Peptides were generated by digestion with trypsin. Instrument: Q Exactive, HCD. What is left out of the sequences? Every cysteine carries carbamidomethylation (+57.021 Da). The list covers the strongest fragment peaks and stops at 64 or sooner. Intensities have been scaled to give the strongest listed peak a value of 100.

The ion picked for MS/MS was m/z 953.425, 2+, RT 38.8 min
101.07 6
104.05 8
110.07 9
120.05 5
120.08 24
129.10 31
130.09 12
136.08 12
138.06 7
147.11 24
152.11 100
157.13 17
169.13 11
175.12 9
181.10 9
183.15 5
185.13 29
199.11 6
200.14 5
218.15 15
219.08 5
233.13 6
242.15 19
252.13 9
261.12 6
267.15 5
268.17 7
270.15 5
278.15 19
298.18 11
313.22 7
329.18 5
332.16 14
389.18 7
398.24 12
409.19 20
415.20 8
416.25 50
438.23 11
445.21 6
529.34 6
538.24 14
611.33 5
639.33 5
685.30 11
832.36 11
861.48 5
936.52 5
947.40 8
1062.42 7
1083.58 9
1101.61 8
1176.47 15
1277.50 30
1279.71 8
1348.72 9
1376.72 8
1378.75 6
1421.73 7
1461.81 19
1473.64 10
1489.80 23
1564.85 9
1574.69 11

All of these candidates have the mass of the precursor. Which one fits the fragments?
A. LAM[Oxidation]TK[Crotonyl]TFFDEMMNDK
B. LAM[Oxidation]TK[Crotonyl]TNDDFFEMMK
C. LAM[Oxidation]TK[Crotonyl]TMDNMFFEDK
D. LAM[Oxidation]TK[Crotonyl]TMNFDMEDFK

The answer is B.

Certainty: secure
Assignments: 147.11 is y1, 278.15 is y2, 409.19 is y3, 538.24 is y4, 685.30 is y5, 947.40 is y7, 1062.42 is y8, 1176.47 is y9, 1473.64 is y11, 1574.69 is y12, 185.13 is b2, 332.16 is b3, 129.10 is y1-H2O, 130.09 is y1-NH3, 261.12 is y2-NH3, 268.17 is b3-CH4SO, 415.20 is b4-H2O, 611.33 is b5-H2O, 157.13 is a2, 445.21 is int. M[Oxidation]TK[Crotonyl], 104.05 is imm(M), 120.08 is imm(F)